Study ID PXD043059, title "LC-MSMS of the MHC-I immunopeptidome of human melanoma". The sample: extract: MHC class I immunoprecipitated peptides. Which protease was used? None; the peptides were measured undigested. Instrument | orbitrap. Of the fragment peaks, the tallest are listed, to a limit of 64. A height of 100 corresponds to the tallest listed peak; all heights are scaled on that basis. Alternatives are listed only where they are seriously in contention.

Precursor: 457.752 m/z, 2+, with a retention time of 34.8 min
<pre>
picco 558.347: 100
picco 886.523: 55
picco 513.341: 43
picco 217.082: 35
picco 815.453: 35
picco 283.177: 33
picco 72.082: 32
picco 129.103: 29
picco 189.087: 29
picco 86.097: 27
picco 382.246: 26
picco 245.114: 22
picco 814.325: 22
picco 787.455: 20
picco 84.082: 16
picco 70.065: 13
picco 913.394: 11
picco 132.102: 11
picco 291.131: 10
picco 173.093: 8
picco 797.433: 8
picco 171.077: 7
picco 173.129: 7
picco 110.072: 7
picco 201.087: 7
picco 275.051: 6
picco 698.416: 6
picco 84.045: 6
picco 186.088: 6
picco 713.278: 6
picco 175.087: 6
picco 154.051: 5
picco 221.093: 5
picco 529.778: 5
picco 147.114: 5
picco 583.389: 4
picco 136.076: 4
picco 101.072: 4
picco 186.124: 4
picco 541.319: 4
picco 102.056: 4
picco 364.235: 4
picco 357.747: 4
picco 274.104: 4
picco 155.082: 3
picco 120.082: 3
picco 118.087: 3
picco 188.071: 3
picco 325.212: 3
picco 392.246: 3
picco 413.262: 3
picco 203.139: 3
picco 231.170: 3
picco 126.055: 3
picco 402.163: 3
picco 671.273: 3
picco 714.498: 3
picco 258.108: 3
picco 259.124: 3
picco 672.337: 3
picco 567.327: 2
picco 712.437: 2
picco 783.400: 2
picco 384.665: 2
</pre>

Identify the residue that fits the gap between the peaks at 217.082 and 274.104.
The gap is 57.022, which matches glycine (G), residue mass 57.021.

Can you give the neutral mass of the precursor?
913.489 Da; that is (m/z − 1.00728) times 2.

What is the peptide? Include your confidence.
SEGQPGKVI (0.99)

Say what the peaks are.
70.065: immonium P
72.082: immonium V
84.045: immonium E-H2O
84.082: immonium K-NH3
86.097: immonium L/I
101.072: immonium Q
102.056: immonium E
132.102: y1+
189.087: a2+
217.082: b2+
231.170: y2+
274.104: b3+
283.177: int PGK
382.246: int PGKV
402.163: b4+
513.341: y5+
698.416: y7+
783.400: b8+

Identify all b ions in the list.
b2, b3, b4 and b8.

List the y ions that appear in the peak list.
y1, y2, y5 and y7.

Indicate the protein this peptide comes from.
Ester hydrolase C11orf54 (C11orf54, Q9H0W9), residues 163 to 171.